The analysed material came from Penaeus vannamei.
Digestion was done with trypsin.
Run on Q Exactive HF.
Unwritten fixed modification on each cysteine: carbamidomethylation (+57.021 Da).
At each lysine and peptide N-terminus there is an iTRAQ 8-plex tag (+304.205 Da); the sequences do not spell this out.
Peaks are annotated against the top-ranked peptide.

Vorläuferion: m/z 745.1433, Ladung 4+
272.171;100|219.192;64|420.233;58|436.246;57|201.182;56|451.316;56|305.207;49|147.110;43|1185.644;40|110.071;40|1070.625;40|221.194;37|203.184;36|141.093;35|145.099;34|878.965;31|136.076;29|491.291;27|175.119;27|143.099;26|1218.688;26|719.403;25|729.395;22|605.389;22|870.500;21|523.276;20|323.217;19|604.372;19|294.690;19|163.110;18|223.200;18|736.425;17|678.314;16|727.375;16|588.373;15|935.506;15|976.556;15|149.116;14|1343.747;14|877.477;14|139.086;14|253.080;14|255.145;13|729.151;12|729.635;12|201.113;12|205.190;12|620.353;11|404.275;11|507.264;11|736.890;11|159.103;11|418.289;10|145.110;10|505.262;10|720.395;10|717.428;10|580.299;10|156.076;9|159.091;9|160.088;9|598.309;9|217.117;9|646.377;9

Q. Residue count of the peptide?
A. 16 residues in total.

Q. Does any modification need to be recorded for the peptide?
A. Modified: yes (oxidation on M4).

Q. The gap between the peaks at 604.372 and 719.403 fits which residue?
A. The two peaks differ by 115.031; this matches aspartate (D), residue mass 115.027.

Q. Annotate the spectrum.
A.
| m/z | ion |
|---|---|
| 451.316 | y1 +K |
| 588.373 | y2 +H |
| 294.690 | y2^2 |
| 505.262 | y5^2 +EYE |
| 878.965 | y9^2 |
| 935.506 | y10^2 +L |
| 491.291 | b1 +W |
| 604.372 | b2 +L |
| 719.403 | b3 +D |
| 110.071 | immonium H |
| 136.076 | immonium Y |
| 159.091 | immonium W |

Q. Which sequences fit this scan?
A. WLDM[Oxidation]NQLGEKEEYEHK (99%)

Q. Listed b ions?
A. b1, b2 and b3.

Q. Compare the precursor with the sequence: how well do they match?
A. The computed m/z is 745.1428; the error is therefore +0.7 ppm.

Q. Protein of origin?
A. Heat shock 70 kDa protein cognate 4 (C7M84_020402, A0A423SC79), residues 593 to 608; it is shared, with other genes numbering 1.

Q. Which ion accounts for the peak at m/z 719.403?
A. m/z 719.403 is due to b3, that is, the first 3 residues (WLD), charge 1+.